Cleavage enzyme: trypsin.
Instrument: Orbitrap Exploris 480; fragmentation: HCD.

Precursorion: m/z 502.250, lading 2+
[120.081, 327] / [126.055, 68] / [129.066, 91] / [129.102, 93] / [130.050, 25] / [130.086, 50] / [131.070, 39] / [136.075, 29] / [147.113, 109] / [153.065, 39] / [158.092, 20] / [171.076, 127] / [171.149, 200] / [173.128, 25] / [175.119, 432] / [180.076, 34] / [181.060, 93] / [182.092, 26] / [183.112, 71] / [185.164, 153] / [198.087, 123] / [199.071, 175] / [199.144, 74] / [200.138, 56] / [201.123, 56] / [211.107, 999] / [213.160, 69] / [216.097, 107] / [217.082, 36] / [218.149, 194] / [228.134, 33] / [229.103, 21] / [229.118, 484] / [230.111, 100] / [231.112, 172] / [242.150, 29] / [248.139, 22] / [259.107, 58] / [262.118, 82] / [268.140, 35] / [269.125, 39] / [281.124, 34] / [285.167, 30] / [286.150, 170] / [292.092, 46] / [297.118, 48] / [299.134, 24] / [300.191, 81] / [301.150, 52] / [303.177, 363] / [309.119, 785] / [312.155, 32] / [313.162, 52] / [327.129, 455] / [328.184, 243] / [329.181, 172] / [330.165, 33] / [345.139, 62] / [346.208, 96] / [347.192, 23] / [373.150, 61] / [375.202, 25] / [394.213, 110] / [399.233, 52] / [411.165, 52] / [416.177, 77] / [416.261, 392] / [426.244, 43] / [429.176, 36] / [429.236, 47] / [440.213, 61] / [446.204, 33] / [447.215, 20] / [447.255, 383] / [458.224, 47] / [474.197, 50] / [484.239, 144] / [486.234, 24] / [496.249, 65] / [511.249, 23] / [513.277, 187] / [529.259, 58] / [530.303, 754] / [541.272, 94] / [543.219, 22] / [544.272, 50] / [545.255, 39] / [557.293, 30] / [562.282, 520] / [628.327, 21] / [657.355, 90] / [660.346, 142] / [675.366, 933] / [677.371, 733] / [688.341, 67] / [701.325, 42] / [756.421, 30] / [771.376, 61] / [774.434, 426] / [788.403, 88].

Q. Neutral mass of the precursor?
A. A neutral mass of 1002.485 Da follows from (m/z − 1.00728) × 2.

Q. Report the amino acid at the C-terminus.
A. R = arginine.

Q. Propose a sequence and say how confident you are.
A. [Gln->pyro-Glu]-QSQFNLQR, almost certain

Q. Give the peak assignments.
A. imm(F) at 120.081, y_1-NH3 at 158.092, a_2 at 171.076, y_1 at 175.119, b_2-H2O at 181.060, b_2 at 199.071, y_2-H2O at 285.167, y_2-NH3 at 286.150, a_3 at 299.134, y_2 at 303.177, b_3-H2O at 309.119, b_3 at 327.129, FNL internal at 375.202, y_3-NH3 at 399.233, y_3 at 416.261, a_4 at 446.204, b_4 at 474.197, y_4-NH3 at 513.277, y_4 at 530.303, y_5-NH3 at 660.346, y_5 at 677.371, b_6 at 701.325, y_6-NH3 at 788.403

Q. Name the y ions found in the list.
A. y1, y2, y3, y4 and y5.